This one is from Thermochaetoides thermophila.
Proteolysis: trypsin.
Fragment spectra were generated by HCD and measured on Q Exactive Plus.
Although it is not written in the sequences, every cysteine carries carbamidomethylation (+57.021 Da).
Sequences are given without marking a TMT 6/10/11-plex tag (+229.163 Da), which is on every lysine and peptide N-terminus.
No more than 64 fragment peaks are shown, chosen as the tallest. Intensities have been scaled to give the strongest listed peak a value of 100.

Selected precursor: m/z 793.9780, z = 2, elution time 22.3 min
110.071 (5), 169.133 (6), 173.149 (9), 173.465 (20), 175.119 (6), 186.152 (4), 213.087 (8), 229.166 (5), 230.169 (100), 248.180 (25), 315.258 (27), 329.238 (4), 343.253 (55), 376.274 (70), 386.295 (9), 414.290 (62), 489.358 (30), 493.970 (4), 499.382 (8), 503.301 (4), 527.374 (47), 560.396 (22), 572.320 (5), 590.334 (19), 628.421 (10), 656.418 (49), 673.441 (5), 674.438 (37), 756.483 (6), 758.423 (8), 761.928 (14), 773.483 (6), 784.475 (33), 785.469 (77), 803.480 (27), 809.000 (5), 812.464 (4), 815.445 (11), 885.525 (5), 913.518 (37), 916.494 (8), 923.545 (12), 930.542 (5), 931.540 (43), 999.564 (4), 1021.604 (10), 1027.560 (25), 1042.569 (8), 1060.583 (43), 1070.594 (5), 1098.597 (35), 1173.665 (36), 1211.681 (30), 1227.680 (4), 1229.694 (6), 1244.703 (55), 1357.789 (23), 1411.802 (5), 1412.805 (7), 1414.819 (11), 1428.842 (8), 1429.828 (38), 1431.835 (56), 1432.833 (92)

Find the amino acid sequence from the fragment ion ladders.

A precursor at m/z 793.9780 with charge 2+ means a neutral mass of 1585.941 Da.

From a start of water plus a proton (19.018), the y ions read from the C-terminal end:
y1 376.274: +357.256 = K(+229.16)
y2 489.358: +113.084 = L/I
y3 560.396: +71.038 = A
y4 674.438: +114.042 = N
y5 803.480: +129.042 = E
y6 931.540: +128.060 = Q
y7 1060.583: +129.043 = E
y8 1173.665: +113.082 = L/I
y9 1244.703: +71.038 = A
Subtract the last y ion from the whole peptide (MH+): 342.25 = L/I with the terminal +229.16

Stepping through the b ions from the N-terminus, beginning from a proton (1.007):
b1 343.253: +342.246 = L/I with the terminal +229.16
b2 414.290: +71.037 = A
b3 527.374: +113.084 = L/I
b4 656.418: +129.044 = E
b5 784.475: +128.057 = Q
b6 913.518: +129.043 = E
b7 1027.560: +114.042 = N
b8 1098.597: +71.037 = A
b9 1211.681: +113.084 = L/I
What remains between the final b ion and the whole peptide (MH+, less water)? 357.26 = K(+229.16)

This spectrum was matched to LALEQENALK, which has a computed mass of 1585.945 Da. Caveat: nothing in these steps tells L from I.

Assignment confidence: secure
Annotated peaks:
ion	m/z
tag ion	230.169
parent-NH3(2+)	785.469
y1	376.274
b2	414.290
b1	343.253
y9	1244.703
b4	656.418
b3	527.374
y6	931.540
y7	1060.583
b6	913.518
y4	674.438
y8	1173.665
b8	1098.597
b5	784.475
y2	489.358
b9	1211.681
a1	315.258
y5	803.480
b7	1027.560
y3	560.396
a4	628.421
a2	386.295
a3	499.382
y7-H2O	1042.569
a5	756.483
a6	885.525
y9-NH3	1227.680
a7	999.564